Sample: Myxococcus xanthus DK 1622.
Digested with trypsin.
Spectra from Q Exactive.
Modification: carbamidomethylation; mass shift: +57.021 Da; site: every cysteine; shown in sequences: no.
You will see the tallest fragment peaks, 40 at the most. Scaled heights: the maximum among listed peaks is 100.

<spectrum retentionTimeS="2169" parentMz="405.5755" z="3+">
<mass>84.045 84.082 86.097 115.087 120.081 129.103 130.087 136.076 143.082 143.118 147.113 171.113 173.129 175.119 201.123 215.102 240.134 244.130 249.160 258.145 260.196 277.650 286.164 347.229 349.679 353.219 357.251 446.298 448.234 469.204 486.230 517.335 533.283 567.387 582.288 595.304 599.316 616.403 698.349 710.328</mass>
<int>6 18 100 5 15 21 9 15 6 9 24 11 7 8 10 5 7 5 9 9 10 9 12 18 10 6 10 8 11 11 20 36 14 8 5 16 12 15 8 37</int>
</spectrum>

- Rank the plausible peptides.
  DKQNIVAVSIK
Reliability: 0.99

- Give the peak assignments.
  imm Q-NH3 at 84.045, imm K-NH3 at 84.082, imm L/I at 86.097, y1-H2O at 129.103, y1-NH3 at 130.087, internal VA-CO at 143.118, y1 at 147.113, internal VA at 171.113, internal SI-CO at 173.129, internal SI at 201.123, internal AVS-H2O at 240.134, b2 at 244.130, internal AVS at 258.145, y2 at 260.196, y3 at 347.229, y4 at 446.298, b4-NH3 at 469.204, b4 at 486.230, y5 at 517.335, b5-NH3 at 582.288, b5 at 599.316, y6 at 616.403

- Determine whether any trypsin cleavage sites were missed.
  1 missed, following K2.

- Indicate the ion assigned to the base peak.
  Ion: imm L/I. m/z: 86.097. Corresponds to the immonium ion of leucine or isoleucine.